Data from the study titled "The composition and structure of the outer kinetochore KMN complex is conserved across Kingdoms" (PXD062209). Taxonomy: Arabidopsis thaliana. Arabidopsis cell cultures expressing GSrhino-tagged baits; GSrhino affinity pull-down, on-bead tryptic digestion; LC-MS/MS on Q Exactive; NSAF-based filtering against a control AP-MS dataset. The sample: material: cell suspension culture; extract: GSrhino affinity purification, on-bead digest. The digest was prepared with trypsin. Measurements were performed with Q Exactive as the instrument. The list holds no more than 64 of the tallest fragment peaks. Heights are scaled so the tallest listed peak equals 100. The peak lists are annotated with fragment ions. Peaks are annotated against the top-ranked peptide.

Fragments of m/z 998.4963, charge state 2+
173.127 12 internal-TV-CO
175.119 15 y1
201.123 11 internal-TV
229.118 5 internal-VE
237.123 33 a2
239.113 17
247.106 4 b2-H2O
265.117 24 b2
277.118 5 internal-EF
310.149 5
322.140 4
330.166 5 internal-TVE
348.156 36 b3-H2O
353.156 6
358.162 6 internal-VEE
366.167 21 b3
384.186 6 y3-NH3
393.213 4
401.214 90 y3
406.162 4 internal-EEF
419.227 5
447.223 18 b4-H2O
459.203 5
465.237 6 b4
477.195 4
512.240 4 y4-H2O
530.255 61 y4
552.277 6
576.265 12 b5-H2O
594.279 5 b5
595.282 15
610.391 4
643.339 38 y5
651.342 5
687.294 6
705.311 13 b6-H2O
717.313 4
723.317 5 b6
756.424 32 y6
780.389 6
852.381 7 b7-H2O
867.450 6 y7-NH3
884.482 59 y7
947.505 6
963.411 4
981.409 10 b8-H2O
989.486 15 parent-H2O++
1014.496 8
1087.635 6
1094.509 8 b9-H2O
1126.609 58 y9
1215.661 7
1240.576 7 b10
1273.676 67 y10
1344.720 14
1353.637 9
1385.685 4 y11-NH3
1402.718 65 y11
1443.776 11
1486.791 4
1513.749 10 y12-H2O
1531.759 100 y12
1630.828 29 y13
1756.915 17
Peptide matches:
* TYTVEEFEIQILEPER: 99%
PTMs: none
Theoretical neutral mass: 1994.9837 Da
Explained intensity: 84%
Bonds covered: 12 of 15
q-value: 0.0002
Measured neutral mass: 1994.978 Da